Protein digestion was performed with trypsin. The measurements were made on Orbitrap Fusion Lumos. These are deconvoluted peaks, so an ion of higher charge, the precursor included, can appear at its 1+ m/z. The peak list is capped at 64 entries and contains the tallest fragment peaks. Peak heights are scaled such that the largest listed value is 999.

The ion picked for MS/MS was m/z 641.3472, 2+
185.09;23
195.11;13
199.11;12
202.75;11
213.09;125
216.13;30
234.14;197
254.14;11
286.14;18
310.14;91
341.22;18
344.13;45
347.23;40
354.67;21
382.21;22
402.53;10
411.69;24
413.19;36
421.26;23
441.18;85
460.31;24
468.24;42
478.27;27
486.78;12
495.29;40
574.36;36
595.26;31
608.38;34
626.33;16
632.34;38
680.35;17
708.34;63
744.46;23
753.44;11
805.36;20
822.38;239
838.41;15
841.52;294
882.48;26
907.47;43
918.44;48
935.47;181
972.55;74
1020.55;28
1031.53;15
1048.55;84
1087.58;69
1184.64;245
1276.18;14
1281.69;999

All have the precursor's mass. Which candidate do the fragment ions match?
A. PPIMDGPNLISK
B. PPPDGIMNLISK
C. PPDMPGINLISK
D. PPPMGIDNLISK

C

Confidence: almost certain, 99%
Fragment annotation:
185.09	internal PD-CO
195.11	b2
213.09	internal PD
216.13	y2-H2O
234.14	y2
310.14	b3
341.22	internal INL
344.13	internal PDM
347.23	y3
382.21	internal PGIN
413.19	a4
421.26	y8++
441.18	b4
460.31	y4
478.27	y9-NH3++
486.78	y9++
495.29	internal PGINL
574.36	y5
595.26	b6
608.38	internal PGINLI
632.34	precursor-H2O++
680.35	a7
708.34	b7
744.46	y7
805.36	b8-NH3
822.38	b8
841.52	y8
907.47	a9
918.44	b9-NH3
935.47	b9
972.55	y9
1020.55	a10
1031.53	b10-NH3
1048.55	b10
1087.58	y10
1184.64	y11
1281.69	precursor